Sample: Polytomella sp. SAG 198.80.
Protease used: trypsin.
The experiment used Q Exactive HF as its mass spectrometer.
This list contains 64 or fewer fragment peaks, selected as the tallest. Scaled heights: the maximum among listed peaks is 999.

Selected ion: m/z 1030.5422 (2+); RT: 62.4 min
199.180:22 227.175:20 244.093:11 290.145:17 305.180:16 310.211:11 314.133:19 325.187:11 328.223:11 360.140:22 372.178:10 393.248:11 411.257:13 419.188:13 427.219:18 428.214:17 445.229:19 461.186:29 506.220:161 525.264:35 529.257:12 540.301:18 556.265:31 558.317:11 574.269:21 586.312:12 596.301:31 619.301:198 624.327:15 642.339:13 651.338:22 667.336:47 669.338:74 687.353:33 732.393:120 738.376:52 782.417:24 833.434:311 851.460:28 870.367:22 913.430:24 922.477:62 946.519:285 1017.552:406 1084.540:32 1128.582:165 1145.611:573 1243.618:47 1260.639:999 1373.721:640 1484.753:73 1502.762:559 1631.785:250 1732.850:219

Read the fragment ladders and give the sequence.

A neutral mass of 2059.070 Da follows from the precursor at m/z 1030.5422 with charge 2+.

Starting from water plus a proton (19.018), the y series reads from the C-terminus:
y2 290.145: +271.127 = a gap that may be D + R (this step gives no order)
y3 419.188: +129.043 = E
y4 506.220: +87.032 = S
y5 619.301: +113.081 = L/I
y6 732.393: +113.092 = L/I
y7 833.434: +101.041 = T
y8 946.519: +113.085 = L/I
y9 1017.552: +71.033 = A
y10 1145.611: +128.059 = Q
y11 1260.639: +115.028 = D
y12 1373.721: +113.082 = L/I
y13 1502.762: +129.041 = E
y14 1631.785: +129.023 = E
y15 1732.850: +101.065 = T
Gap from the last y ion to MH+: 327.23 = a stretch of undetermined residues

In the b series, reading runs from the N-terminus and begins at a proton (1.007):
b2 227.175: +226.168 = a mass that would fit L/I + L/I
b3 328.223: +101.048 = T
b5 558.317: +230.094 = a gap that may be E + T, or M + V (this step gives no order)
b6 687.353: +129.036 = E

These singly charged ions give only part of the sequence: {226.168}TTEELDQALTLLSE{271.127}. L stands for leucine or isoleucine, which have the same mass.

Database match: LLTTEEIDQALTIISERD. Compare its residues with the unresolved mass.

LL weighs 226.168, for the gap of 226.168.
RD weighs 271.128, for the gap of 271.127.
Whole peptide: calculated 2059.068 Da, measured 2059.070.

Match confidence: 99%
Fragment annotation:
199.180	a2
227.175	b2
244.093	DQ internal
290.145	y2
310.211	b3-18
328.223	b3
360.140	TEE internal
372.178	EEI internal
411.257	b4-18
419.188	y3
428.214	IDQA internal
445.229	LTTE internal
461.186	TTEE internal
506.220	y4
540.301	b5-18
558.317	b5
619.301	y5
669.338	b6-18
687.353	b6
732.393	y6
782.417	b7-18
833.434	y7
946.519	y8
1017.552	y9
1128.582	y10-17
1145.611	y10
1243.618	y11-17
1260.639	y11
1373.721	y12
1484.753	y13-18
1502.762	y13
1631.785	y14
1732.850	y15